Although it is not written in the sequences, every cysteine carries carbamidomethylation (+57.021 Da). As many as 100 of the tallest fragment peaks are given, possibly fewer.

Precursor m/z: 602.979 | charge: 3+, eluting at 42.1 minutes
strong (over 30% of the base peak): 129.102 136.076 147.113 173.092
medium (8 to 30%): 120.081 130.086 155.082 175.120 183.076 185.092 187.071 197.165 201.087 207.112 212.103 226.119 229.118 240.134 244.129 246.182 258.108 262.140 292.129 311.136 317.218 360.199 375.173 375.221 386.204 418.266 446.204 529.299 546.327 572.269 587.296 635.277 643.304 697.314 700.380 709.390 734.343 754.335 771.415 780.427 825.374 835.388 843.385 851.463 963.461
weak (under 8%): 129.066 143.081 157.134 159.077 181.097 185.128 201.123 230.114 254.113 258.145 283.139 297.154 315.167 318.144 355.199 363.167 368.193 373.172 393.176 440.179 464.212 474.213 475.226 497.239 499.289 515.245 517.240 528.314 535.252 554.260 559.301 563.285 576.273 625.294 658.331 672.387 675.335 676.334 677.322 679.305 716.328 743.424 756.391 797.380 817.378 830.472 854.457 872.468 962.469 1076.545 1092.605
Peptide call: EAAGEKEGAIAAYQTAVK, probability 0.99
Mods: none
Elemental formula: C78H127N21O28
Calculated monoisotopic mass: 1805.9159 Da
Intensity explained: 51%
Bond coverage: 11 of 17
Source protein: TPR domain protein (TDE_1286, Q73N69)
Taxon: Treponema denticola
Neutral mass: 1805.915 Da
Residues the ladder does not order: E1-A2, A3-E7, G8-A9
Ions assigned: y1-H2O (129.102); y1-NH3 (130.086); immonium Y (136.076); y1 (147.113); a2 (173.092); b2-H2O (183.076); b2 (201.087); y4-NH3 2+ (201.123); a3 (244.129); y2 (246.182); b3-H2O (254.113); int. AGE (258.108); int. GEK-H2O (297.154); b4-H2O (311.136); int. GEK (315.167); y3 (317.218); y6 2+ (355.199); int. AYQ (363.167); int. AGEK (386.204); int. YQT (393.176); y4 (418.266); b5-H2O (440.179); int. AYQT (464.212); y5-H2O (528.314); y5-NH3 (529.299); y5 (546.327); b7-H2O (697.314); y6 (709.390); b8-H2O (754.335); y7 (780.427); b9-H2O (825.374); b9 (843.385); y8 (851.463); y11 (1092.605)

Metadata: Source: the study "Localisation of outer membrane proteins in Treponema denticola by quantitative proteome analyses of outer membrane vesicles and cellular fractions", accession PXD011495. The sample derives from Treponema denticola ATCC 35405. Enzymatic digestion was performed using trypsin. Instrument: Q Exactive.